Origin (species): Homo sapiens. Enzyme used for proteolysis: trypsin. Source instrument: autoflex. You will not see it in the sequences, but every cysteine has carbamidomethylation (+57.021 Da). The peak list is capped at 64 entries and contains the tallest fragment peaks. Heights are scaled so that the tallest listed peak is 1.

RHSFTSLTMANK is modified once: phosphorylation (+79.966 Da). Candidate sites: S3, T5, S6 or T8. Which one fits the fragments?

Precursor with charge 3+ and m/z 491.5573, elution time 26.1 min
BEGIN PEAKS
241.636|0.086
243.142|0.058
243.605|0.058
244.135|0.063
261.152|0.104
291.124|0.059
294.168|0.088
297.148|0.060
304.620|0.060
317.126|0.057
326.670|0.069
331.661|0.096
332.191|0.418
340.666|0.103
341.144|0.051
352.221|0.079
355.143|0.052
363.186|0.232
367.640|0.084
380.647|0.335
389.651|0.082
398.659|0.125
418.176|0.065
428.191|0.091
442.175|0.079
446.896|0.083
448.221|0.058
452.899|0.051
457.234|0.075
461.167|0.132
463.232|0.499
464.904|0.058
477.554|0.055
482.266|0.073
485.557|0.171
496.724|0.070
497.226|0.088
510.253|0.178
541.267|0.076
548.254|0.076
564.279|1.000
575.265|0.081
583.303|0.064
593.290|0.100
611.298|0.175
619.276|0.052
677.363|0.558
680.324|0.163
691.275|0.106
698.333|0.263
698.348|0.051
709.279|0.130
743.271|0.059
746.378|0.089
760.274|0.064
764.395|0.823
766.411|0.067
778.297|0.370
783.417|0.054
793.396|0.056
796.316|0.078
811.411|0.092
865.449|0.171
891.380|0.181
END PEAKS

The evidence from b4(2+) at 304.620, b3 at 461.167 and y8 at 865.449 fits S3 and not T5. b3 at 461.167, y7 at 764.395 and y8 at 865.449 can be matched with the modification on S3, but not with it on S6. Take y5 at 564.279, y6 at 677.363 and y7 at 764.395: this evidence fits S3 and not T8. The answer is S3, corresponding to RHS(+79.97)FTSLTMANK.

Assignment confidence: 0.99
Peak identities:
243.142,y2-H2O
261.152,y2
294.168,b2
304.620,b4(2+)
317.126,internal-MAN
332.191,y3
355.143,b5(2+)
363.186,b3-H3PO4
389.651,b6-H2O(2+)
398.659,b6(2+)
418.176,internal-TMAN
461.167,b3
463.232,y4
485.557,precursor-H2O(3+)
496.724,b8-H2O(2+)
497.226,b8-H2O(2+) iso1
510.253,b4-H3PO4
541.267,y10-H3PO4(2+)
564.279,y5
611.298,b5-H3PO4
677.363,y6
691.275,b5-H2O
698.333,b6-H3PO4
709.279,b5
746.378,y7-H2O
764.395,y7
778.297,b6-H2O
796.316,b6
811.411,b7-H3PO4
865.449,y8
891.380,b7-H2O